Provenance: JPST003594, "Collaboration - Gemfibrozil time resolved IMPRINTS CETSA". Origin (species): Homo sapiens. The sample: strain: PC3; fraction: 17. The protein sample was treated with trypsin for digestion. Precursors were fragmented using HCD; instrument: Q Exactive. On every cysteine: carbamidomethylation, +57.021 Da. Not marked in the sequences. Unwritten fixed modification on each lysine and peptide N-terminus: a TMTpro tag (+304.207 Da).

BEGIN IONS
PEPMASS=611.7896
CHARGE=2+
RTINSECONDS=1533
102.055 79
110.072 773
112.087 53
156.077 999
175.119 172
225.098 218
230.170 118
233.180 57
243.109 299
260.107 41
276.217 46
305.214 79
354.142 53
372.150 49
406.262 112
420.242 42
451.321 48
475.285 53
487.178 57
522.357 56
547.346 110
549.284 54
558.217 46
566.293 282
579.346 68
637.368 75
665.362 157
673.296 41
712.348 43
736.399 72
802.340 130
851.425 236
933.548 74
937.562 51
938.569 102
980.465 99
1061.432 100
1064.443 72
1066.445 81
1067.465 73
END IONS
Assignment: TCVADESH (prob. 99%)
PTMs: only the fixed ones | Chemical formula: C43[13C]7H80N12[15N]2O19S | Theoretical neutral mass: 1221.5620 Da | Precursor error: +2.1 ppm | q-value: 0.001 | From protein: Albumin (ALB, P02769) | Measured neutral mass: 1221.565 Da | Residues the ladder does not order: none
Fragment ions: 102.055 = Imm-E; 110.072 = Imm-H; 156.077 = y1; 225.098 = y2-H2O; 243.109 = y2; 260.107 = int(CV); 305.214 = cleaved tag; 354.142 = y3-H2O; 372.150 = y3; 406.262 = b1; 487.178 = y4; 558.217 = y5; 566.293 = b2; 637.368 = a3; 665.362 = b3; 736.399 = b4; 851.425 = b5; 980.465 = b6